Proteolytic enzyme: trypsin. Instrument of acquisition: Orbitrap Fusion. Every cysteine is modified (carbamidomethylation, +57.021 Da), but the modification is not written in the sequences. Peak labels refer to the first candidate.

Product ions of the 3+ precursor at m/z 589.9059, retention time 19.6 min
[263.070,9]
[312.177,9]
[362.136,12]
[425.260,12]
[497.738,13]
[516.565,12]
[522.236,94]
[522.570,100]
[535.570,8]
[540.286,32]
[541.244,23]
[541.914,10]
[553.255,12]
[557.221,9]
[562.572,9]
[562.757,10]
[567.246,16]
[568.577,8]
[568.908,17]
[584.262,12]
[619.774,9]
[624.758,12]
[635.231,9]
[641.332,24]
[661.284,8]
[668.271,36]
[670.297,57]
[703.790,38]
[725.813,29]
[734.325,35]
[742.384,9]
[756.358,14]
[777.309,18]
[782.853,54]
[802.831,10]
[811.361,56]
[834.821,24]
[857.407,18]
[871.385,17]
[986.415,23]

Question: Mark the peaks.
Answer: 312.177 is y2 | 425.260 is y3 | 540.286 is y4 | 641.332 is y5 | 756.358 is y6 | 871.385 is y7 | 986.415 is y8 | 567.246 is y9++ | 624.758 is y10++ | 668.271 is y11++ | 703.790 is y12++ | 777.309 is y13++ | 834.821 is y14++ | 362.136 is b3 | 635.231 is b6 | 568.577 is prec-CH4SO+++

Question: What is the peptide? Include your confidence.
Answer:
1) VDM[+15.9949]ASDFDDDTDIHR (0.99)